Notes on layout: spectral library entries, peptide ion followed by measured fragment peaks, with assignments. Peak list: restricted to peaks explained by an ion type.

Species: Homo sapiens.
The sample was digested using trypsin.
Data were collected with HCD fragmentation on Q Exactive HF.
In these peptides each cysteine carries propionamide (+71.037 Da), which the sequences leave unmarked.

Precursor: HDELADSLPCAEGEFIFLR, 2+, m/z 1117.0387
[
m/z 175.119 I 96 [y1]
m/z 201.123 I 26 [int. SL]
m/z 253.094 I 226 [b2]
m/z 288.203 I 26 [y2]
m/z 358.162 I 24 [int. DEL]
m/z 364.126 I 80 [b3-H2O]
m/z 382.136 I 140 [b3]
m/z 435.271 I 42 [y3]
m/z 467.227 I 45 [a4]
m/z 495.222 I 133 [b4]
m/z 566.256 I 121 [b5]
m/z 663.272 I 53 [b6-H2O]
m/z 681.283 I 195 [b6]
m/z 695.431 I 40 [y5]
m/z 750.305 I 100 [b7-H2O]
m/z 768.314 I 134 [b7]
m/z 863.387 I 191 [b8-H2O]
m/z 1010.535 I 50 [y8]
m/z 1081.571 I 51 [y9]
m/z 1108.037 I 72 [prec-H2O^2+]
m/z 1255.620 I 44 [y10]
m/z 1334.653 I 23 [y11-H2O]
m/z 1335.661 I 39 [y11-NH3]
m/z 1352.670 I 1000 [y11]
m/z 1465.756 I 111 [y12]
m/z 1552.788 I 219 [y13]
m/z 1649.794 I 24 [y14-H2O]
m/z 1667.810 I 160 [y14]
m/z 1738.856 I 160 [y15]
m/z 1851.926 I 69 [y16]
m/z 1980.983 I 78 [y17]
m/z 2096.010 I 44 [y18]
]
Assignment confidence: 0.99

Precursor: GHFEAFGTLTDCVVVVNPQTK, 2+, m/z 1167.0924
[
m/z 195.088 I 554 [b2]
m/z 226.119 I 252 [int. PQ]
m/z 324.146 I 159 [b3-H2O]
m/z 342.157 I 396 [b3]
m/z 471.202 I 375 [b4]
m/z 473.273 I 1000 [y4]
m/z 542.237 I 574 [b5]
m/z 587.315 I 861 [y5]
m/z 661.316 I 169 [a6]
m/z 686.385 I 498 [y6]
m/z 689.306 I 546 [b6]
m/z 746.327 I 229 [b7]
m/z 785.455 I 362 [y7]
m/z 829.358 I 172 [b8-H2O]
m/z 847.371 I 227 [b8]
m/z 884.523 I 316 [y8]
m/z 942.450 I 234 [b9-H2O]
m/z 960.463 I 284 [b9]
m/z 1061.499 I 234 [b10]
m/z 1176.530 I 192 [b11]
m/z 1350.583 I 171 [b12]
m/z 1373.706 I 480 [y12]
m/z 1449.632 I 229 [b13]
m/z 1486.812 I 285 [y13]
m/z 1548.721 I 384 [b14]
m/z 1587.861 I 196 [y14]
m/z 1644.872 I 696 [y15]
m/z 1647.780 I 342 [b15]
m/z 1746.856 I 345 [b16]
m/z 1791.929 I 419 [y16]
m/z 1860.905 I 314 [b17]
m/z 1862.994 I 266 [y17]
m/z 1992.021 I 189 [y18]
m/z 2139.074 I 185 [y19]
]
Assignment confidence: 0.99

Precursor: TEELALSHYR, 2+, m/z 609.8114
[
m/z 86.097 I 264 [imm L/I]
m/z 102.055 I 99 [imm E]
m/z 110.071 I 80 [imm H]
m/z 136.076 I 192 [imm Y]
m/z 157.134 I 32 [int. LA-CO]
m/z 175.119 I 232 [y1]
m/z 185.129 I 40 [int. LA]
m/z 203.103 I 719 [a2]
m/z 213.086 I 87 [b2-H2O]
m/z 215.139 I 81 [int. EL-CO]
m/z 231.098 I 963 [b2]
m/z 241.082 I 36 [int. EE-H2O]
m/z 243.135 I 60 [int. EL]
m/z 259.094 I 81 [int. EE]
m/z 296.162 I 39 [int. ELA-H2O]
m/z 314.173 I 33 [int. ELA]
m/z 338.183 I 185 [y2]
m/z 342.132 I 69 [b3-H2O]
m/z 360.141 I 556 [b3]
m/z 373.703 I 73 [y6^2+]
m/z 430.245 I 53 [y7^2+]
m/z 445.229 I 32 [a4]
m/z 455.218 I 31 [b4-H2O]
m/z 458.212 I 37 [y3-NH3]
m/z 473.224 I 114 [b4]
m/z 475.242 I 174 [y3]
m/z 485.759 I 96 [y8-H2O^2+]
m/z 494.763 I 59 [y8^2+]
m/z 526.250 I 58 [b5-H2O]
m/z 562.273 I 578 [y4]
m/z 600.805 I 41 [prec-H2O^2+]
m/z 657.344 I 36 [b6]
m/z 675.357 I 641 [y5]
m/z 729.372 I 60 [y6-NH3]
m/z 746.395 I 1000 [y6]
m/z 842.456 I 45 [y7-NH3]
m/z 859.477 I 554 [y7]
m/z 970.509 I 61 [y8-H2O]
m/z 971.495 I 77 [y8-NH3]
m/z 988.521 I 676 [y8]
m/z 1117.559 I 41 [y9]
]
Assignment confidence: 0.99